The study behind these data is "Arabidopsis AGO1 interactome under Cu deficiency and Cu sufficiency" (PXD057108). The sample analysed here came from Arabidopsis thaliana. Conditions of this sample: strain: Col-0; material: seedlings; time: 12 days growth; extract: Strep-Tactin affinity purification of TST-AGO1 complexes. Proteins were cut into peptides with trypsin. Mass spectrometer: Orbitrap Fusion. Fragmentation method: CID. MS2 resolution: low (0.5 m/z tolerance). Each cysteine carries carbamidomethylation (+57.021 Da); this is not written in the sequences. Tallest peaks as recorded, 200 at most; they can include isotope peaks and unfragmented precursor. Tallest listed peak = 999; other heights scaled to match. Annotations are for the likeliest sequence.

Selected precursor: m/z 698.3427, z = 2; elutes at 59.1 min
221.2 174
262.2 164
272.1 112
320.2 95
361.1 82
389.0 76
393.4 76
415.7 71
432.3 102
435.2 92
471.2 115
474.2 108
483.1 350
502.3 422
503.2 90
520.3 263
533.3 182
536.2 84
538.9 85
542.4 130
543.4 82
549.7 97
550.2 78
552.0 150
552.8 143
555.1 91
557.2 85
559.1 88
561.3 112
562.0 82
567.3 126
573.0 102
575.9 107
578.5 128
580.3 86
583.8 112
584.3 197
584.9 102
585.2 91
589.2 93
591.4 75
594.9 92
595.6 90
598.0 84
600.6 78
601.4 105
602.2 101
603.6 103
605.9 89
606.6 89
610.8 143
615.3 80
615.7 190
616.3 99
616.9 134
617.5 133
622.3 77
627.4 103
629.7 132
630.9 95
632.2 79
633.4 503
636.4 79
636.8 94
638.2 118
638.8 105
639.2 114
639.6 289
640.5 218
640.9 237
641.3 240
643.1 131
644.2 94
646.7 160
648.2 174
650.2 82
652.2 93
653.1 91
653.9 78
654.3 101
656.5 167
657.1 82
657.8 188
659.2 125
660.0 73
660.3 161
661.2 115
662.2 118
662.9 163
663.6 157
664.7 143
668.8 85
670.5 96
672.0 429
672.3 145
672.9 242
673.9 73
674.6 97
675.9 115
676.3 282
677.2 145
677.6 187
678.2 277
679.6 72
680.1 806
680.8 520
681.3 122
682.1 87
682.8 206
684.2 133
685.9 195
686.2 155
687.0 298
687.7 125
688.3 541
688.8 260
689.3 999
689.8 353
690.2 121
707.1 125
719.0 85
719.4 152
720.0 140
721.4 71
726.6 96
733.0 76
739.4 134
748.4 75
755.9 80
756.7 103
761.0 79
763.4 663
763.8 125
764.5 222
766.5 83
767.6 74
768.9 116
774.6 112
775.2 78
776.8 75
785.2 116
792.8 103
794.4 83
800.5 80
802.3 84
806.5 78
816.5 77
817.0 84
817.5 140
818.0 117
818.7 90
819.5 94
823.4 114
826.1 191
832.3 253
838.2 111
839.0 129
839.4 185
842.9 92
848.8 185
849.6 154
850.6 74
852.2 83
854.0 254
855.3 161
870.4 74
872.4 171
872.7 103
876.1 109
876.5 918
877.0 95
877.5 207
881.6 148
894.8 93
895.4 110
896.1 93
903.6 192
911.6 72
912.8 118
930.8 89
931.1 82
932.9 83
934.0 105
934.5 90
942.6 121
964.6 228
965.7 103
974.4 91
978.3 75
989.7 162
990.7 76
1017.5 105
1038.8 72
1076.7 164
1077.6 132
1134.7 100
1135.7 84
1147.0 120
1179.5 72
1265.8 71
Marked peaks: 262.2 y2 +SR | 432.3 y4 +AV | 533.3 y5 +T | 763.4 y7 +DD | 876.5 y8 +I | 1076.7 y10 +SL | 320.2 b3 +DGF | 520.3 b5 +SL | 633.4 b6 +I | 748.4 b7 +D | 502.3 b5-H2O | 615.3 b6-H2O | 1017.5 b10-H2O | 689.3 parent-H2O^2 | 503.2 b5-H2O M+1 | 1077.6 y10 M+1
Sequence: DGFSLIDDTAVSR
Estimated confidence: 99%
Alternatives: n/a
Modified residues: none
Calculated monoisotopic mass: 1394.6678 Da
Precursor mass error: +2.2 ppm
Share of listed intensity explained: 17%
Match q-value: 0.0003
Residues whose order the peaks leave open: D1-F3, S4-L5, A10-V11, S12-R13